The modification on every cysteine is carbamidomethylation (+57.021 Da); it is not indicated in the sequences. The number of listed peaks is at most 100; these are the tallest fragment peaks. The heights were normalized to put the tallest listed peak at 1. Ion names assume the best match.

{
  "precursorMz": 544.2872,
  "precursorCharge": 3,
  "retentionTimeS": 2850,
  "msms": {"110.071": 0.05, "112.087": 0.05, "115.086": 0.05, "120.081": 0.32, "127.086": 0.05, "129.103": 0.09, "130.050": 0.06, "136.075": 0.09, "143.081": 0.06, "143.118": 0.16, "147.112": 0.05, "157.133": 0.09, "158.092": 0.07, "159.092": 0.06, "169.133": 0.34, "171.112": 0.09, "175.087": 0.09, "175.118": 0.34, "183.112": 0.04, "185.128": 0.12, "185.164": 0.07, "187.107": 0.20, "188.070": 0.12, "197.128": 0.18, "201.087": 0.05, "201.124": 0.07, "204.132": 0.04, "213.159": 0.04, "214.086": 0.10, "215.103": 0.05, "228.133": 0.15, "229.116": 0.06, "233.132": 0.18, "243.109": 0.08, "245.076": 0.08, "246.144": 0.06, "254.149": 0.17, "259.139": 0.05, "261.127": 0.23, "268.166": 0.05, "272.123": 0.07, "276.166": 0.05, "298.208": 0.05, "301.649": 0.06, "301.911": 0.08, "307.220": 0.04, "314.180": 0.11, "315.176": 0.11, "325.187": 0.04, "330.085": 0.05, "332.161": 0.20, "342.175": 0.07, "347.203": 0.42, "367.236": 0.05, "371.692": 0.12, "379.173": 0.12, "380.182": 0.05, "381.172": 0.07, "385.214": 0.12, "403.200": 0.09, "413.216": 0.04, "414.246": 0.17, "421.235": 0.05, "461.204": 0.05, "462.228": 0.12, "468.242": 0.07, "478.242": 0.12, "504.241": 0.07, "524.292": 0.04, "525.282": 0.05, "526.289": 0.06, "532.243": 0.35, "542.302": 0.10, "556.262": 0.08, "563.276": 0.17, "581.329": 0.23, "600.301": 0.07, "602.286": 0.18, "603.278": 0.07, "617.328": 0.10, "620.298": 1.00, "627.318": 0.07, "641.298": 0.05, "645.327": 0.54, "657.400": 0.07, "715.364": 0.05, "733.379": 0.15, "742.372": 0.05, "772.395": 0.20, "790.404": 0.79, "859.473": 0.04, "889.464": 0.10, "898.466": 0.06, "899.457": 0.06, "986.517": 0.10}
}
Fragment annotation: y1 = 175.12, y2 = 276.17, y3 = 347.20, y4 = 462.23, y5 = 563.28, y6 = 620.30, y7 = 733.38, y8 = 790.40, y9 = 889.46, y10 = 986.52, b2 = 261.13, b3 = 332.16, b4 = 403.20, b5 = 532.24, b6 = 645.33, b7 = 742.37, b9 = 898.47, y1-17 = 158.09, y2-17 = 259.14, y6-18 = 602.29, y6-17 = 603.28, y6-18^2 = 301.65, y7-18 = 715.36, y8-18 = 772.40, b2-64 = 197.13, b3-64 = 268.17, b5-64 = 468.24, b6-64 = 581.33, b6-18 = 627.32, a2 = 233.13, a6 = 617.33, AA-28 internal = 115.09, AA internal = 143.08, GL-28 internal = 143.12, LA-28 internal = 157.13, GL internal = 171.11, LA internal = 185.13, AE internal = 201.09, GLG internal = 228.13, PVG internal = 254.15, AAE internal = 272.12, imm R-17 = 112.09
Proposed sequence: M(+15.99)LAAELPVGLGTDATR
P(correct): 0.99
Chemical formula: C69H119N19O24S
Mass error: +0.1 ppm
Explained intensity: 63%
Observed mass: 1629.840 Da

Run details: Enzyme used for proteolysis: trypsin. Fragmentation: HCD; instrument: Q Exactive.